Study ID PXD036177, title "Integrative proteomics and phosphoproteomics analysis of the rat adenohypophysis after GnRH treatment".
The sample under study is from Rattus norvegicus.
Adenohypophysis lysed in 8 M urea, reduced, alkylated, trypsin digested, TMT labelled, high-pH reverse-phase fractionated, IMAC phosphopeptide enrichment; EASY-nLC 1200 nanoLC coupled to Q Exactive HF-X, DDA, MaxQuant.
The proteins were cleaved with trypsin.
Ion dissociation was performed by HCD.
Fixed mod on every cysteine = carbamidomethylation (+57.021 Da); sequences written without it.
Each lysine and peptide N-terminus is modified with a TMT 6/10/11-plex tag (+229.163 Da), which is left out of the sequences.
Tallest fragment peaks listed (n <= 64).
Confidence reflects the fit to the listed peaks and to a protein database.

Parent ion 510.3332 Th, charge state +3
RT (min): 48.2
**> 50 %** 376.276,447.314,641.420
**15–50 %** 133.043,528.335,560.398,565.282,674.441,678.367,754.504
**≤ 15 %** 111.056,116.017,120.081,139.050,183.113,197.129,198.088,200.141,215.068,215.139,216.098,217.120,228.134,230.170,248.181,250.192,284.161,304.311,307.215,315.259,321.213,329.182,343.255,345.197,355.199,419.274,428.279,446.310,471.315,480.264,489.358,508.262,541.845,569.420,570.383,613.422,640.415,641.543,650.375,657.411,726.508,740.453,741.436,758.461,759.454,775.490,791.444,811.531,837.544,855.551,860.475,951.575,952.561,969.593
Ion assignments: 376.276 = y1 +K; 447.314 = y2 +A; 560.398 = y3 +L; 674.441 = y4 +N; 775.490 = y5 +T; 343.255 = b1 +I; 471.315 = b2 +Q; 528.335 = b3 +G; 641.420 = b4 +L; 754.504 = b5 +I; 855.551 = b6 +T; 969.593 = b7 +N; 657.411 = y4-NH3; 758.461 = y5-NH3; 837.544 = b6-H2O; 951.575 = b7-H2O; 952.561 = b7-NH3; 315.259 = a1; 613.422 = a4; 726.508 = a5; 197.129 = int(IT-H2O); 198.088 = int(TN-H2O); 200.141 = int(NL-CO); 215.139 = int(IT); 216.098 = int(TN); 228.134 = int(NL); 329.182 = int(ITN); 230.170 = whole tag
Candidate: IQGLITNLAK 0.99
Theoretical neutral mass: 1527.9754 Da
Explained intensity: 67%
Bond coverage: 9 of 9
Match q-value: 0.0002
Precursor neutral mass: 1527.978 Da